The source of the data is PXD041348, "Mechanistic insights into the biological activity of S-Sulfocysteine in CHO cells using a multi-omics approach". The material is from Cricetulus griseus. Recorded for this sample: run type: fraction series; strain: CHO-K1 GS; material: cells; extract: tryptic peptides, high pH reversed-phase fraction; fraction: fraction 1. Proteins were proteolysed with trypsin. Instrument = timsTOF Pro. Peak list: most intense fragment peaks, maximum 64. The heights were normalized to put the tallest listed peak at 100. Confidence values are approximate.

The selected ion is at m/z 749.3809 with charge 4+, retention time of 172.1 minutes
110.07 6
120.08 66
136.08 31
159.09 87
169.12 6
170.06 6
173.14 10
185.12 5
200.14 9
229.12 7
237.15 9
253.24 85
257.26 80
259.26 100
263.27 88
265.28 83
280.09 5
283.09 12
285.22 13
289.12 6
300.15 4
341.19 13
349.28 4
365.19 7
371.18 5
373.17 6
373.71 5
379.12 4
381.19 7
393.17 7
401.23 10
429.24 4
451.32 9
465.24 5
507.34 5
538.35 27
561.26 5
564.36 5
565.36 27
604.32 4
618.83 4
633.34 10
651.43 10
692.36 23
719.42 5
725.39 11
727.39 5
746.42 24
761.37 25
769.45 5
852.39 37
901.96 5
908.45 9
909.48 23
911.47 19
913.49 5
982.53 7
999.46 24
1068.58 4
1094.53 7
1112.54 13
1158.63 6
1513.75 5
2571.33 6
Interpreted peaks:
y1: 451.32
y3: 565.36
y4: 725.39
y5: 911.47
b4: 692.36
b5: 852.39
b6: 999.46
b7: 1112.54
b7-H2O: 1094.53
immonium F: 120.08
immonium W: 159.09
Peptide matches:
* [+304.2071]-NTGDC[+57.0215]FILDLGQNIFAWC[+57.0215]GGK[+304.2071], 0.90
Mods: a TMTpro tag on the N-terminus, carbamidomethylation on C5, carbamidomethylation on C18 and a TMTpro tag on K21
Precursor mass error: -2.7 ppm
Bonds covered: 8 of 20
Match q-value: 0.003